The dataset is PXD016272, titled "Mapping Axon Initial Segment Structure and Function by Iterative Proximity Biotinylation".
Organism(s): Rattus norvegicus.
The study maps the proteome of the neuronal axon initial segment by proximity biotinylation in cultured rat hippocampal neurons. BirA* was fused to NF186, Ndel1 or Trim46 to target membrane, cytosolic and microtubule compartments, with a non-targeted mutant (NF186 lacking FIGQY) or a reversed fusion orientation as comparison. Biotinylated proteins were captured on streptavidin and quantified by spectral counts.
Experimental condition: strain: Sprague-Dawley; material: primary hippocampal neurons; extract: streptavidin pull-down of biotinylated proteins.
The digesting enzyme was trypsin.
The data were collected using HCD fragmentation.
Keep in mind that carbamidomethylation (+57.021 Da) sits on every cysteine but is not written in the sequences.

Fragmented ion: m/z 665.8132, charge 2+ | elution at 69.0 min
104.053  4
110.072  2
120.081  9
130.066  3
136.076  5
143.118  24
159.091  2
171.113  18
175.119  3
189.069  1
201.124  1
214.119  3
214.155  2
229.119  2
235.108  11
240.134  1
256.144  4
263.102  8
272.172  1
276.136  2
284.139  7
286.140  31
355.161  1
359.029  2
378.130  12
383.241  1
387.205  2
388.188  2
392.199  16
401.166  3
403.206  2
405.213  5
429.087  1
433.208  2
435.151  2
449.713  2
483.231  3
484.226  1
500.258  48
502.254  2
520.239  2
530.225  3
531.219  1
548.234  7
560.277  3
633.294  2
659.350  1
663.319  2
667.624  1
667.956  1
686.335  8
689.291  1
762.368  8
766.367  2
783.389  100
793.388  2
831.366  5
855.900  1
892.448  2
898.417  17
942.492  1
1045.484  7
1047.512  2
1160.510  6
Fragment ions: {"783.39": "y6", "500.26": "y4", "286.14": "b3", "143.12": "a2", "171.11": "b2", "898.42": "y7", "392.20": "y6 2+", "378.13": "internal DFD", "235.11": "internal DF-CO", "120.08": "immonium F", "686.34": "y5", "263.10": "internal DF", "1045.48": "y8", "284.14": "internal PW", "548.23": "b5", "1160.51": "y9", "405.21": "a4", "831.37": "b7", "256.14": "internal PW-CO", "530.23": "b5-H2O", "175.12": "y1", "483.23": "y4-NH3", "520.24": "a5", "766.37": "y6-NH3", "159.09": "immonium W", "229.12": "internal LD", "433.21": "b4", "449.71": "y7 2+", "403.21": "y3", "201.12": "internal LD-CO"}
Suggested sequence: GLDFDPWPNNR - 0.99
Chemical formula: C60H83N17O18; Monoisotopic mass: 1329.6102 Da; Matched intensity: 84%; Bond coverage: 8 of 10; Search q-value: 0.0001; Organism: Rattus norvegicus; Measured neutral mass: 1329.612 Da